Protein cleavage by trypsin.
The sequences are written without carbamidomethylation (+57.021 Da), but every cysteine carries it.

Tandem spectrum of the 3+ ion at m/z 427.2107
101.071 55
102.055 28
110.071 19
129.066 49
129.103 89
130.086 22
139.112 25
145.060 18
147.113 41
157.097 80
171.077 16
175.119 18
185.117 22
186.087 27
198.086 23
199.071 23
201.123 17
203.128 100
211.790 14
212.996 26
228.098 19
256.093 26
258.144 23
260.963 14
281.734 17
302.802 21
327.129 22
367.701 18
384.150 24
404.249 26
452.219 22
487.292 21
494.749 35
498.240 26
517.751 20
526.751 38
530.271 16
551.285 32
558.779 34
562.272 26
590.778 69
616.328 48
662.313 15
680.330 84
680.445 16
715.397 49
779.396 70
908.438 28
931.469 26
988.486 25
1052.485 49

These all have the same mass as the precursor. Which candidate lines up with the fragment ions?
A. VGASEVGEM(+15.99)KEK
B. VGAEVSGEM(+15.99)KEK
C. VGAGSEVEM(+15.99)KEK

C: VGAGSEVEM(+15.99)KEK. In terms of matched b and y ions, the counts are 9 for A, 9 for B and 12 for C.

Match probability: 99%
Fragment matches: 129.103 a2 | 680.330 y5 | 157.097 b2 | 779.396 y6 | 590.778 y11^2+ | 101.071 internal GA-CO | 129.066 internal GA | 715.397 y6-CH4SO | 1052.485 y9 | 616.328 y5-CH4SO | 147.113 y1 | 526.751 y9^2+ | 494.749 y9-CH4SO^2+ | 558.779 y11-CH4SO^2+ | 551.285 y4 | 102.055 imm(E) | 908.438 y7 | 186.087 internal GAG | 498.240 y8^2+ | 931.469 y8-CH4SO | 404.249 y3 | 562.272 y10^2+ | 258.144 y2-H2O | 130.086 y1-NH3 | 145.060 internal GS | 530.271 y10-CH4SO^2+ | 662.313 y5-H2O